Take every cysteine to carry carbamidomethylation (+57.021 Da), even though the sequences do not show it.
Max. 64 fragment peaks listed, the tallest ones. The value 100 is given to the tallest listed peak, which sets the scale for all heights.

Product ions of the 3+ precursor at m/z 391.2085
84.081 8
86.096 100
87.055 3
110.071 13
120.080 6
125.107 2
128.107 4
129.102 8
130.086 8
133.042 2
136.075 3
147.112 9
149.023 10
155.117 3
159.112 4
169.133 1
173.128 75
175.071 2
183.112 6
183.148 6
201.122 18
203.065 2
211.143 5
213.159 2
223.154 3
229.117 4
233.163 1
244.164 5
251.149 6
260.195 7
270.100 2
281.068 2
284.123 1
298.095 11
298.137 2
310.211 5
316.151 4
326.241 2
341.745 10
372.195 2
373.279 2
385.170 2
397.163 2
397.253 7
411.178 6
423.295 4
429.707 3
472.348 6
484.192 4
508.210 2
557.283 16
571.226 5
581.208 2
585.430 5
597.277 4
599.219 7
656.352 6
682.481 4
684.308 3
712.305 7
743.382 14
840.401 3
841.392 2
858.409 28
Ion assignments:
147.11: y1 +K
260.20: y2 +L
397.25: y3 +H
557.28: y4 +C
656.35: y5 +V
743.38: y6 +S
372.20: y6^2
858.41: y7 +D
429.71: y7^2
201.12: b2 +LS
129.10: y1-H2O
130.09: y1-NH3
840.40: y7-H2O
183.11: b2-H2O
173.13: a2
175.07: internal DS-CO
203.07: internal DS
223.15: internal HL-CO
229.12: internal LD
251.15: internal HL
270.10: internal CH-CO
298.10: internal CH
298.14: internal SLD-H2O
316.15: internal SLD
397.16: internal VCH
411.18: internal CHL
484.19: internal SVCH
84.08: K-NH3 immonium
86.10: L/I immonium
110.07: H immonium
133.04: C(cam) immonium
Plausible peptides:
1. LSLDSVCHLK - 0.99
PTMs: only the fixed ones; Molecular formula: C50H86N14O16S; Monoisotopic mass: 1170.6067 Da; Precursor mass error: -2.6 ppm; Intensity explained: 75%; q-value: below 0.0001; Organism: Mytilus edulis; Observed mass: 1170.604 Da

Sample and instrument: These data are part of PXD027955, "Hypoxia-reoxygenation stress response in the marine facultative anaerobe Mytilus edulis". Sampled organism(s): Mytilus edulis. Recorded for this sample: material: digestive gland mitochondria; extract: phosphoprotein enrichment; treatment: normoxic control. The digestion used trypsin. Data acquired on Q Exactive.